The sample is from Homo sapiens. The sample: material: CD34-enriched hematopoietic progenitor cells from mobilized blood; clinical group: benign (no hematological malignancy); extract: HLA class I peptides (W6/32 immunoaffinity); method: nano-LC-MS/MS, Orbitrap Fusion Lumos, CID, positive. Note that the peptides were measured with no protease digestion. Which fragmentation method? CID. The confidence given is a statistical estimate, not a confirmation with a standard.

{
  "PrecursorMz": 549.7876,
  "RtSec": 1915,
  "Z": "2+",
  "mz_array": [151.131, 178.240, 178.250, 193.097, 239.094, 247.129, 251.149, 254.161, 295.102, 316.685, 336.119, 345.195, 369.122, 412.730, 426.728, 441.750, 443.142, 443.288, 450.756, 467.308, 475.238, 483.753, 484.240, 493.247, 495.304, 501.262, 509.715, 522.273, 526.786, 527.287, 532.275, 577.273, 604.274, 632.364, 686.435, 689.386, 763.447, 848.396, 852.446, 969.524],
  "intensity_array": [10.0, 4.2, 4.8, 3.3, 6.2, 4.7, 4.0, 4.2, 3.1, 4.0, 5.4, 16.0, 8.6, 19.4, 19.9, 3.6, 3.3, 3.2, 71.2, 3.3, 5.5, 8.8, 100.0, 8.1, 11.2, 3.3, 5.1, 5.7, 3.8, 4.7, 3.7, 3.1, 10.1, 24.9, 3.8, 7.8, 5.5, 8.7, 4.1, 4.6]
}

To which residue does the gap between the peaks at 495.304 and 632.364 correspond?
The gap equals 137.060 and corresponds to histidine (H), which has a residue mass of 137.059.

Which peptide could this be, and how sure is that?
RPQIHGYDL
Match probability: 98%

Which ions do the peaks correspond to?
y2 247.129 | internal IH 251.149 | b2 254.161 | b5++ 316.685 | internal GYD 336.119 | b6++ 345.195 | b7++ 426.728 | a4 467.308 | b8-H2O++ 475.238 | b8++ 484.240 | b4 495.304 | y5 604.274 | b5 632.364 | b6 689.386 | b7 852.446